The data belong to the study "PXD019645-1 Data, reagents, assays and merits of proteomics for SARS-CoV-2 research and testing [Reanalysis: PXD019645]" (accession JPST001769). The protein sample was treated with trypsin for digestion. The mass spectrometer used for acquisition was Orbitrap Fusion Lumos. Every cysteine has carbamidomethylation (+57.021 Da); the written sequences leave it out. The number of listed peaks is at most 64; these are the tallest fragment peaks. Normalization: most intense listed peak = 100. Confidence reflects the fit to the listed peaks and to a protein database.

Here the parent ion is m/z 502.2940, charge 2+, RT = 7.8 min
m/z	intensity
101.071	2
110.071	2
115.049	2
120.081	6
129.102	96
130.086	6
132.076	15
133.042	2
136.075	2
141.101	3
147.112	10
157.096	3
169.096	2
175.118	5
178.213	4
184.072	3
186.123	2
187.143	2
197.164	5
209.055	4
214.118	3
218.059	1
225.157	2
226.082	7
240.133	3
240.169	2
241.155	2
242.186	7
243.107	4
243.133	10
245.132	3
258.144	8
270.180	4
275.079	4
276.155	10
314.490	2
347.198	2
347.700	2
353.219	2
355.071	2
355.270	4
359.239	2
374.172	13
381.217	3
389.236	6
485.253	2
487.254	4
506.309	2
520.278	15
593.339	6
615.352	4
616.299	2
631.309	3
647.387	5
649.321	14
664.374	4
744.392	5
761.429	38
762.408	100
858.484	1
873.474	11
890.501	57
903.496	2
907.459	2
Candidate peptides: {"IKLEMLEK": "99%"}
Modified residues: none | Elemental formula: C45H82N10O13S | Monoisotopic mass: 1002.5784 Da | Mass error: -4.9 ppm | Intensity explained: 69% | Precursor neutral mass: 1002.573 Da
Annotation: y1 = 147.112; y2 = 276.155; y3 = 389.236; y4 = 520.278; y5 = 649.321; y6 = 762.408; y7 = 890.501; b2 = 242.186; b3 = 355.270; b5 = 615.352; y1-H2O = 129.102; y1-NH3 = 130.086; y2-H2O = 258.144; y5-H2O = 631.309; y6-H2O = 744.392; y7-NH3 = 873.474; b2-NH3 = 225.157; int LE = 243.133; int ML = 245.132; int LEM = 374.172; int LEML = 487.254